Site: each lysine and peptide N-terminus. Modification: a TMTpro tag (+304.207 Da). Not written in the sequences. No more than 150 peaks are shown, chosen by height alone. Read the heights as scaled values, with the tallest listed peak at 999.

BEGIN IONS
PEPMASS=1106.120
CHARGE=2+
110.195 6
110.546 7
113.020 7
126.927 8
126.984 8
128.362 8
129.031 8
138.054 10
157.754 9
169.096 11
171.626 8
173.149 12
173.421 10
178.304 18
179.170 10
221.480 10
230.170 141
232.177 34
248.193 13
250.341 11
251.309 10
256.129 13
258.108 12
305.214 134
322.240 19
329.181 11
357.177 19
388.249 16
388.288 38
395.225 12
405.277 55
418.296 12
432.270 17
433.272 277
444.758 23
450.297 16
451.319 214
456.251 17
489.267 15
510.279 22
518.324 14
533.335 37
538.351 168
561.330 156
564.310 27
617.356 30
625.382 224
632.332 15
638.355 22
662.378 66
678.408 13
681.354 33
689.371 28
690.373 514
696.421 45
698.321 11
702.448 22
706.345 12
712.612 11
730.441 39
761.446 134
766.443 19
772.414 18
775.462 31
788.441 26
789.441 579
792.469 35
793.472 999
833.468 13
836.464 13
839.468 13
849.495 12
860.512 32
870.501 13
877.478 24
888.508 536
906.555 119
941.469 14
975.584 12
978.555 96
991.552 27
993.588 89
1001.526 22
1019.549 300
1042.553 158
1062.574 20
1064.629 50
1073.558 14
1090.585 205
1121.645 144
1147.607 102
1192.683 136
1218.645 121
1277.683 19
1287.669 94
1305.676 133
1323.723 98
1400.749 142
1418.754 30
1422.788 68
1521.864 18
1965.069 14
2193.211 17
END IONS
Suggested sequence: QQEVVMAGASLPASSK, very strong, 99%
Molecular formula: C83[13C]14H165N21[15N]4O30S; Share of listed intensity explained: 82%; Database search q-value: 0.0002; From protein: Golgi resident protein GCP60 (Acbd3, Q8BMP6); Position in protein: 304-319; Taxon: Mus musculus; Precursor neutral mass: 2210.225 Da; Stretches of unproven order: none
Labelled peaks:
169.10	int(PA)
256.13	int(PAS)
258.11	int(QE)
305.21	cleaved tag
329.18	int(GASL)
357.18	int(QEV)
405.28	a1
433.27	b1
451.32	y1
533.34	a2
538.35	y2
561.33	b2
625.38	y3
678.41	y4-H2O
690.37	b3
696.42	y4
761.45	a4
772.41	b4-NH3
775.46	y5-H2O
789.44	b4
793.47	y5
860.51	a5
870.50	b5-H2O
888.51	b5
906.56	y6
975.58	y7-H2O
991.55	a6
993.59	y7
1019.55	b6
1064.63	y8
1073.56	b7-NH3
1090.59	b7
1121.65	y9
1147.61	b8
1192.68	y10
1218.65	b9
1277.68	a10
1287.67	b10-H2O
1305.68	b10
1323.72	y11
1400.75	b11-H2O
1418.75	b11
1422.79	y12
1521.86	y13

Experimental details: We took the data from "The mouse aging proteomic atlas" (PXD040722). The sample was prepared from Mus musculus. The sample: strain: C57BL/6J; genotype: wild type; mixed in run: ages 6, 15, 24 and 30 months. Cleaved with trypsin. For these measurements the instrument was Orbitrap Fusion Lumos.